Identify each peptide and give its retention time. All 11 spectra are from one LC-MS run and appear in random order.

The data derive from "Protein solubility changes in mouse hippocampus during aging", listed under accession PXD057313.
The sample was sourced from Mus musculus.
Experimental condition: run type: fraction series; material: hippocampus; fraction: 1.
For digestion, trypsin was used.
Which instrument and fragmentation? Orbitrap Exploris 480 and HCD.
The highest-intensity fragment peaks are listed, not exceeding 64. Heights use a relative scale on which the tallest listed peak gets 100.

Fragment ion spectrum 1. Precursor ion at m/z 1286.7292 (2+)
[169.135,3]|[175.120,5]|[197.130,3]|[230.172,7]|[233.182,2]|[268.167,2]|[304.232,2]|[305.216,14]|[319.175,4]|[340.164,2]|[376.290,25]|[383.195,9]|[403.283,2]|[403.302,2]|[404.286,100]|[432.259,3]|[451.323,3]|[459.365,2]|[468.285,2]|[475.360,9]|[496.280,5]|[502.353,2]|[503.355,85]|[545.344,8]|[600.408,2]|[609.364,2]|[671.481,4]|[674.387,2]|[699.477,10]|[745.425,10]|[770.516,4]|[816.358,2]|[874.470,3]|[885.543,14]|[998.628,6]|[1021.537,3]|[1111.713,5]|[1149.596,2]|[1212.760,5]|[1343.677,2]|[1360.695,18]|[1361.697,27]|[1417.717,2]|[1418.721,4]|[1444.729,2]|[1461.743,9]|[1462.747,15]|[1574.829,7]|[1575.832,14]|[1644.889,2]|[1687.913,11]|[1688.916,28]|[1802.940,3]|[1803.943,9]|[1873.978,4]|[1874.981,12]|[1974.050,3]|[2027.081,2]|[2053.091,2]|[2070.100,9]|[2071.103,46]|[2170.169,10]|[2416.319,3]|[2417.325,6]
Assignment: [+304.2071]-VVPVADIITPNQFEAELLSGR
Certainty: 99%
Alternative assignments: nothing close
Fragment annotation: y1 at 175.120, y3 at 319.175, y4 at 432.259, y5 at 545.344, y6 at 674.387, y7 at 745.425, y8 at 874.470, y9 at 1021.537, y10 at 1149.596, y12 at 1360.695, y13 at 1461.743, y14 at 1574.829, y15 at 1687.913, y16 at 1802.940, y17 at 1873.978, y19 at 2070.100, b1 at 404.286, b2 at 503.355, b3 at 600.408, b4 at 699.477, b5 at 770.516, b6 at 885.543, b7 at 998.628, b8 at 1111.713, b9 at 1212.760, y12-NH3 at 1343.677, y13-NH3 at 1444.729, y19-NH3 at 2053.091, a1 at 376.290, a2 at 475.360, a4 at 671.481, internal VP-CO at 169.135, internal VP at 197.130, internal PVA at 268.167, internal PNQ at 340.164, internal PVAD at 383.195, internal PVADI at 496.280, internal PVADII at 609.364, whole tag at 305.216, y12 13C at 1361.697, y13 13C at 1462.747
Eluted at 91.7 min

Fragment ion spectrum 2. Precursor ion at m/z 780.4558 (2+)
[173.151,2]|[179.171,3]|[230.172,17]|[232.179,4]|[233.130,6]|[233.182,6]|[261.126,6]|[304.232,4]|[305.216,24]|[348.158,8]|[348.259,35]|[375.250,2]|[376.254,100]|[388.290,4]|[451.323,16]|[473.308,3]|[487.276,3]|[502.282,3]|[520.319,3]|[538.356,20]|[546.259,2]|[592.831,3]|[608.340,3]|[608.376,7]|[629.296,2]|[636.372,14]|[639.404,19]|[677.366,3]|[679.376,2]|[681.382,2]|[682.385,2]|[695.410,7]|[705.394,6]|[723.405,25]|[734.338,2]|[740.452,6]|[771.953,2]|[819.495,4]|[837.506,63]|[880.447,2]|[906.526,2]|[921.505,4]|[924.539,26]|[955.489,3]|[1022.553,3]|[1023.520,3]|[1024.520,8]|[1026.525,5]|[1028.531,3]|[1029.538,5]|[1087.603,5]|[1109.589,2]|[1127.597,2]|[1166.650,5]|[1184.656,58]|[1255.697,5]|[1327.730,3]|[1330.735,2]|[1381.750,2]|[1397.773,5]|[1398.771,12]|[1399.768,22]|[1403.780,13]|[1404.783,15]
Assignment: [+304.2071]-APYSPTTSK[+304.2071]
Certainty: 99%
Alternative assignments: nothing close
Fragment annotation: y1 at 451.323, y2 at 538.356, y3 at 639.404, y4 at 740.452, y5 at 837.506, y6 at 924.539, y7 at 1087.603, y8 at 1184.656, y8^2 at 592.831, b1 at 376.254, b2 at 473.308, b3 at 636.372, b4 at 723.405, b6 at 921.505, b7 at 1022.553, b8 at 1109.589, y5-H2O at 819.495, y6-H2O at 906.526, y8-H2O at 1166.650, b4-H2O at 705.394, a1 at 348.259, a3 at 608.376, a4 at 695.410, internal PY-CO at 233.130, internal PY at 261.126, internal PYS at 348.158, internal PYSPT at 546.259, whole tag at 305.216
Eluted at 73.5 min

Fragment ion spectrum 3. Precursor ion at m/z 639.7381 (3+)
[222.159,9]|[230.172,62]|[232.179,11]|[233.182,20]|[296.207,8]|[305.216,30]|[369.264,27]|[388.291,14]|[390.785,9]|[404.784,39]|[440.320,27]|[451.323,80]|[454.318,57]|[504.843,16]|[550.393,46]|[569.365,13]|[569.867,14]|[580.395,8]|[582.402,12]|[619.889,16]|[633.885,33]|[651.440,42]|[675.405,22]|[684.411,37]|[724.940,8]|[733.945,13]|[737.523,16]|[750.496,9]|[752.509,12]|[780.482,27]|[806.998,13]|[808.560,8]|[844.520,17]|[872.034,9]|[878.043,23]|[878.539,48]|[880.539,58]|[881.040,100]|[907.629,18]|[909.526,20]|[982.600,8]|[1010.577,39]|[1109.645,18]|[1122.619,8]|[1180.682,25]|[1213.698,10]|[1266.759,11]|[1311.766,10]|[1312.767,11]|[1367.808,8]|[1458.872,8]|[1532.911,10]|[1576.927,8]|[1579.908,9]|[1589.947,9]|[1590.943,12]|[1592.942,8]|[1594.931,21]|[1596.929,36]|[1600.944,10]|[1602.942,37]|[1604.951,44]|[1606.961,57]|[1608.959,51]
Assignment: [+304.2071]-K[+304.2071]AVTEETVK[+304.2071]
Certainty: 99%
Alternative assignments: nothing close
Fragment annotation: y1 at 451.323, y2 at 550.393, y3 at 651.440, y4 at 780.482, y5 at 909.526, y6 at 1010.577, y7 at 1109.645, y8 at 1180.682, b1 at 737.523, b1^2 at 369.264, b2 at 808.560, b2^2 at 404.784, b3 at 907.629, b3^2 at 454.318, b4^2 at 504.843, b5^2 at 569.365, b6 at 1266.759, b6^2 at 633.885, b7 at 1367.808, b7^2 at 684.411, b8^2 at 733.945, b7-H2O^2 at 675.405, b8-H2O^2 at 724.940, whole tag at 305.216, b5^2 13C at 569.867
Eluted at 78.0 min

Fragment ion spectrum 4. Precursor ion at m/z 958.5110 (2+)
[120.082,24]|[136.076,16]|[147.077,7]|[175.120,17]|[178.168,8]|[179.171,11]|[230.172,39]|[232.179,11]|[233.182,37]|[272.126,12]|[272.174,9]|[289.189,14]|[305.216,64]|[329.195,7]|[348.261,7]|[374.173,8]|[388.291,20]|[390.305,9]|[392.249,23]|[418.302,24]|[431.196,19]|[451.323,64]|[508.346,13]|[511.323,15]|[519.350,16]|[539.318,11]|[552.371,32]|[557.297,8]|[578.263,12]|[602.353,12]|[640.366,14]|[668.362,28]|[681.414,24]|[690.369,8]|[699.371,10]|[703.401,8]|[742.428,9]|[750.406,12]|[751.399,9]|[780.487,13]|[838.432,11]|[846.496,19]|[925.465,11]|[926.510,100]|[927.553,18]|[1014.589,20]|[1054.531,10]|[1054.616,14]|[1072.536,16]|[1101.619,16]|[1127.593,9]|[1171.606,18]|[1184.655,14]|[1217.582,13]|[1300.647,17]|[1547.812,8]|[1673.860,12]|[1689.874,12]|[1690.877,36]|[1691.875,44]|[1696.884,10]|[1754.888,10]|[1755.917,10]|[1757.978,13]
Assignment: [+304.2071]-SFEM[+15.9949]SSFVETK[+304.2071]
Certainty: 99%
Alternative assignments: nothing close
Fragment annotation: y1 at 451.323, y2 at 552.371, y3 at 681.414, y4 at 780.487, y5 at 927.553, y6 at 1014.589, y7 at 1101.619, b1 at 392.249, b2 at 539.318, b3 at 668.362, y8-CH4SO at 1184.655, b4-CH4SO at 751.399, b5-CH4SO at 838.432, b6-CH4SO at 925.465, b7-CH4SO at 1072.536, b8-CH4SO at 1171.606, b8-H2O at 1217.582, b9-CH4SO at 1300.647, a2 at 511.323, a3 at 640.366, precursor-CH4SO^2 at 926.510, imm. F at 120.082, whole tag at 305.216
Eluted at 90.3 min

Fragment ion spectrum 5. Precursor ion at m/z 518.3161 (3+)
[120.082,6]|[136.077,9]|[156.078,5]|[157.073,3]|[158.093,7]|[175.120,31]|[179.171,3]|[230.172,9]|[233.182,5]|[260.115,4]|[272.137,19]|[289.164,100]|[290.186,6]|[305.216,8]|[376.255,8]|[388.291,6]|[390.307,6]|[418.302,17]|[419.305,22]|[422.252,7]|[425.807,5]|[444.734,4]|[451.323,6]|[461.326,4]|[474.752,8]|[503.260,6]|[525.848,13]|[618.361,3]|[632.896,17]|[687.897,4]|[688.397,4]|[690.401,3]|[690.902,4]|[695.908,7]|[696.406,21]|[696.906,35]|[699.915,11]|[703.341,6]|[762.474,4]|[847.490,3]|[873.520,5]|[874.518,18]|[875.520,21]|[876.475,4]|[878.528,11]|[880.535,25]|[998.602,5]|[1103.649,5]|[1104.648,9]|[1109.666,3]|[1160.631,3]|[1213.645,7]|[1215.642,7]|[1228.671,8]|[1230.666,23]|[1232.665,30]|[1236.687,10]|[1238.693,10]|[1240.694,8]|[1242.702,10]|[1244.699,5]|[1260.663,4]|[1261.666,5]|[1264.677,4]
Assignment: [+304.2071]-LK[+304.2071]AEVDNR
Certainty: 90%
Alternative assignments: nothing close
Fragment annotation: y1 at 175.120, y2 at 289.164, y4 at 503.260, y6 at 703.341, b1 at 418.302, b2^2 at 425.807, b3^2 at 461.326, b4^2 at 525.848, b6^2 at 632.896, y1-NH3 at 158.093, y2-NH3 at 272.137, a1 at 390.307, whole tag at 305.216
Eluted at 60.2 min

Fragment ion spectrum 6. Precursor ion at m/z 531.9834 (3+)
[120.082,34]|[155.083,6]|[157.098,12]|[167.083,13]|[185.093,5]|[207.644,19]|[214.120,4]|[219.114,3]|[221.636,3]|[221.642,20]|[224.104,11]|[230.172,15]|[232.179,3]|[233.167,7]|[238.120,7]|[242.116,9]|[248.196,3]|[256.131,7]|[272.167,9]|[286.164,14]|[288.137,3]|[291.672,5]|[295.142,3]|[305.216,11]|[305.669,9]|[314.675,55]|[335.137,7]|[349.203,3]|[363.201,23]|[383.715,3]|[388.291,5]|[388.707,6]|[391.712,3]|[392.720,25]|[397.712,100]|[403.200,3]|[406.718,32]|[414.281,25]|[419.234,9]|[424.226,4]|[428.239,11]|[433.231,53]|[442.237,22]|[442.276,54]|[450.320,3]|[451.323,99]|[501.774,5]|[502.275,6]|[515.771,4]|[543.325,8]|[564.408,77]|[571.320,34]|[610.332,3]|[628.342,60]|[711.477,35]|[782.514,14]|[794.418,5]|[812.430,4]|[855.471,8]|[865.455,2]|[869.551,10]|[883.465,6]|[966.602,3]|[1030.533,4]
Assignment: [+304.2071]-HEGPSAFLK[+304.2071]
Certainty: 99%
Alternative assignments: nothing close
Fragment annotation: y1 at 451.323, y2 at 564.408, y3 at 711.477, y4 at 782.514, y5 at 869.551, y6 at 966.602, b1 at 442.276, b1^2 at 221.642, b2 at 571.320, b2^2 at 286.164, b3 at 628.342, b3^2 at 314.675, b4^2 at 363.201, b5 at 812.430, b5^2 at 406.718, b6 at 883.465, b6^2 at 442.237, b7 at 1030.533, b7^2 at 515.771, b3-H2O at 610.332, b3-H2O^2 at 305.669, b5-H2O at 794.418, b5-H2O^2 at 397.712, b6-H2O at 865.455, b6-H2O^2 at 433.231, a1 at 414.281, a2 at 543.325, a6 at 855.471, internal GP at 155.083, internal PS-CO at 157.098, internal PS-H2O at 167.083, internal PS at 185.093, internal AF at 219.114, internal GPS-H2O at 224.104, internal PSA-H2O at 238.120, internal GPS at 242.116, internal PSA at 256.131, internal PSAF at 403.200, internal SAFL at 419.234, imm. F at 120.082, whole tag at 305.216
Eluted at 86.0 min

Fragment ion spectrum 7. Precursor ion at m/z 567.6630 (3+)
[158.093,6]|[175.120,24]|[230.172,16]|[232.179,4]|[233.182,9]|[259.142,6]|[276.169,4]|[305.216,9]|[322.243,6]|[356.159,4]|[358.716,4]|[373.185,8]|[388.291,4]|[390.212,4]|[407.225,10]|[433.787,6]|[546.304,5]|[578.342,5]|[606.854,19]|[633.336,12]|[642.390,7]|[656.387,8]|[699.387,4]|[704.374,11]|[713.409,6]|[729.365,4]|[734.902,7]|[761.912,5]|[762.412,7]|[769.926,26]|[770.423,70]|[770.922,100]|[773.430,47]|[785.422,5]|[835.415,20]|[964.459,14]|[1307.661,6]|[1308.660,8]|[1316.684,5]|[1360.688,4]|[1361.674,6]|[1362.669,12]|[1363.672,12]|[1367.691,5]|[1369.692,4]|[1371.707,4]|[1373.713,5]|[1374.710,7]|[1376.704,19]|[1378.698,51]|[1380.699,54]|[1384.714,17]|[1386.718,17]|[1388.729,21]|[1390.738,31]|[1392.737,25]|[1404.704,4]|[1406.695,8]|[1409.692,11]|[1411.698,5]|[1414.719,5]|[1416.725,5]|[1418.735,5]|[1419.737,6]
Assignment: [+304.2071]-K[+304.2071]EMASGVNTR
Certainty: 99%
Alternative assignments: nothing close
Fragment annotation: y1 at 175.120, y2 at 276.169, y3 at 390.212, y5 at 546.304, y6 at 633.336, y7 at 704.374, y8 at 835.415, y9 at 964.459, b2^2 at 433.787, b5^2 at 578.342, b6^2 at 606.854, b7^2 at 656.387, b8^2 at 713.409, y1-NH3 at 158.093, y2-NH3 at 259.142, y3-NH3 at 373.185, whole tag at 305.216
Eluted at 46.9 min

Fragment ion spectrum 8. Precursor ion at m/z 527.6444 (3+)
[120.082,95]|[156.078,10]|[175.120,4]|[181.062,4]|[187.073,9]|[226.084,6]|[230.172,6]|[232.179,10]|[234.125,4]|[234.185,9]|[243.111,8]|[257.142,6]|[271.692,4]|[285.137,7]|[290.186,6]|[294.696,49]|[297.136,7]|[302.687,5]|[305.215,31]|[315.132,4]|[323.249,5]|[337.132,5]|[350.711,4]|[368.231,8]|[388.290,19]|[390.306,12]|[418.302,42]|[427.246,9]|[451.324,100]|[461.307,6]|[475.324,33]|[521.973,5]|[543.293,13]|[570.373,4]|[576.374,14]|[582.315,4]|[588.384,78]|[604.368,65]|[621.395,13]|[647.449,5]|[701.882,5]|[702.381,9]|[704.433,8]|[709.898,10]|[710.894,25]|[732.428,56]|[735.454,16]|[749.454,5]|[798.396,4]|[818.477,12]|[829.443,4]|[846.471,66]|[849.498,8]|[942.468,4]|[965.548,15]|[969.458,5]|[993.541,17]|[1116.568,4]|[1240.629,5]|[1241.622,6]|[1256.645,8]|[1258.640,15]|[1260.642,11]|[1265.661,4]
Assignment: [+304.2071]-LGEQNFHK[+304.2071]
Certainty: 99%
Alternative assignments: nothing close
Fragment annotation: y1 at 451.324, y2 at 588.384, y2^2 at 294.696, y3 at 735.454, y3^2 at 368.231, y4 at 849.498, y7^2 at 582.315, b1 at 418.302, b2 at 475.324, b3 at 604.368, b4 at 732.428, b5 at 846.471, b6 at 993.541, y2-H2O at 570.373, b5-NH3 at 829.443, a1 at 390.306, a3 at 576.374, a4 at 704.433, a5 at 818.477, a6 at 965.548, precursor-NH3^3 at 521.973, internal GE at 187.073, internal QN at 243.111, internal FH-CO at 257.142, internal FH at 285.137, internal GEQ at 315.132, imm. F at 120.082, whole tag at 305.215
Eluted at 79.4 min

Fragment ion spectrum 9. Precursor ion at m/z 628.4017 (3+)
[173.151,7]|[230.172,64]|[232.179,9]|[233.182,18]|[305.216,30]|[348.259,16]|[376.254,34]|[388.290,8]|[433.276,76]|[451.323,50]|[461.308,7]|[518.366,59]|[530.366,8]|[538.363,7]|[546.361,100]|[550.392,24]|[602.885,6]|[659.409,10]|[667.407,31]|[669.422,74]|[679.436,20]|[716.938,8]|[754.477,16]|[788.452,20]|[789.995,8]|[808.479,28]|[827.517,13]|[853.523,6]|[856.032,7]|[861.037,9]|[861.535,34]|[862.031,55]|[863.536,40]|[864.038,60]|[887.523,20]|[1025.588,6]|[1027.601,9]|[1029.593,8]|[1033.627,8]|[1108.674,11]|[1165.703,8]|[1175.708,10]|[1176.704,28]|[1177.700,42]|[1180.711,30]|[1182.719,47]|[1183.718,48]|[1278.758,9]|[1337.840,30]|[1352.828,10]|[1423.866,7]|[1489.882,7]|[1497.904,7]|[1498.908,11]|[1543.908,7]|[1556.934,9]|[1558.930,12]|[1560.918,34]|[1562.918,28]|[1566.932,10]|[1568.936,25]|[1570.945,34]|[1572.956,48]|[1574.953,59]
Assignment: [+304.2071]-AGIPK[+304.2071]EEVK[+304.2071]
Certainty: 99%
Alternative assignments: nothing close
Fragment annotation: y1 at 451.323, y2 at 550.392, y3 at 679.436, y4 at 808.479, y6 at 1337.840, y6^2 at 669.422, y8^2 at 754.477, b1 at 376.254, b2 at 433.276, b3 at 546.361, b5^2 at 538.363, b6^2 at 602.885, b7^2 at 667.407, b8^2 at 716.938, a1 at 348.259, a3 at 518.366, internal PK[+304.2071]E at 659.409, internal PK[+304.2071]EE at 788.452, internal PK[+304.2071]EEV at 887.523, whole tag at 305.216
Eluted at 86.4 min

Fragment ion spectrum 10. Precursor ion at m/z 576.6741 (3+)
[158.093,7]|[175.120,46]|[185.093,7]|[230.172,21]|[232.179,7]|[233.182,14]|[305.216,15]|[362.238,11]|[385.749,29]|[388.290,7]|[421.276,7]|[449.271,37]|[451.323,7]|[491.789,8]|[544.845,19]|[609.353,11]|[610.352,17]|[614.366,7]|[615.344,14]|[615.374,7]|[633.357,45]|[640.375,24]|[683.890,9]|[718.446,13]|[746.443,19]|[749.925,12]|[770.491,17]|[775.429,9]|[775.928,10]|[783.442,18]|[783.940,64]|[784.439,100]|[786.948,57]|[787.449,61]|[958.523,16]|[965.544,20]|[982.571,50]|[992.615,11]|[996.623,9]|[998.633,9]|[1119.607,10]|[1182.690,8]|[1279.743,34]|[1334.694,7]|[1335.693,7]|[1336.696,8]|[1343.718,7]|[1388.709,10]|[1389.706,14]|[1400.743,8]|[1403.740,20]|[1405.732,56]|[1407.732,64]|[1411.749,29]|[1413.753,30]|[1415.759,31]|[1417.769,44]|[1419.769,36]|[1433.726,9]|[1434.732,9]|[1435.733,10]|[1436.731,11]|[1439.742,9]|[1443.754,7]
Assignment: [+304.2071]-GSPSLPDK[+304.2071]YR
Certainty: 99%
Alternative assignments: nothing close
Fragment annotation: y1 at 175.120, y3 at 770.491, y3^2 at 385.749, y5 at 982.571, y5^2 at 491.789, y7 at 1182.690, y8 at 1279.743, y8^2 at 640.375, y9^2 at 683.890, b1 at 362.238, b2 at 449.271, b4 at 633.357, b5 at 746.443, b7 at 958.523, y1-NH3 at 158.093, y5-NH3 at 965.544, b4-H2O at 615.344, a2 at 421.276, a5 at 718.446, whole tag at 305.216
Eluted at 78.6 min

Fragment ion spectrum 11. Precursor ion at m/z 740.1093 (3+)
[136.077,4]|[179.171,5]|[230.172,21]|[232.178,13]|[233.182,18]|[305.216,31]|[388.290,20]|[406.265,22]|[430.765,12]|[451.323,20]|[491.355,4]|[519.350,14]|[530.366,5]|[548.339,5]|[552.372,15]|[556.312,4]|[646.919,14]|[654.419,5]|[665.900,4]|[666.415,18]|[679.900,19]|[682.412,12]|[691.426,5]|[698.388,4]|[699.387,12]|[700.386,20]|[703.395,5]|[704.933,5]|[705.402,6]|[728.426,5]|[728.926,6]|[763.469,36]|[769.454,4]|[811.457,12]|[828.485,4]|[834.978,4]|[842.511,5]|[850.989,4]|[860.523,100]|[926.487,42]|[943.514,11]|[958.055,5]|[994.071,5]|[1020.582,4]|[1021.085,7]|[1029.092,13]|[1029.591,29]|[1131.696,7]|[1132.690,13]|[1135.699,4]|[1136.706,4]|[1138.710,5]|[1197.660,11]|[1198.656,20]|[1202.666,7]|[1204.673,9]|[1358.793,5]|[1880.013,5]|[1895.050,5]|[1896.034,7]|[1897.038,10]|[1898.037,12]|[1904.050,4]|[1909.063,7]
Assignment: [+304.2071]-TLYEDK[+304.2071]PPNTK[+304.2071]
Certainty: 99%
Alternative assignments: nothing close
Fragment annotation: y1 at 451.323, y2 at 552.372, y3 at 666.415, y4 at 763.469, y5 at 860.523, y5^2 at 430.765, y6^2 at 646.919, b1 at 406.265, b2 at 519.350, b3 at 682.412, b4 at 811.457, b5 at 926.487, b6 at 1358.793, b6^2 at 679.900, b7^2 at 728.426, y5-H2O at 842.511, a2 at 491.355, a3 at 654.419, internal K[+304.2071]P at 530.366, internal DK[+304.2071] at 548.339, imm. Y at 136.077, whole tag at 305.216, b7^2 13C at 728.926
Eluted at 86.8 min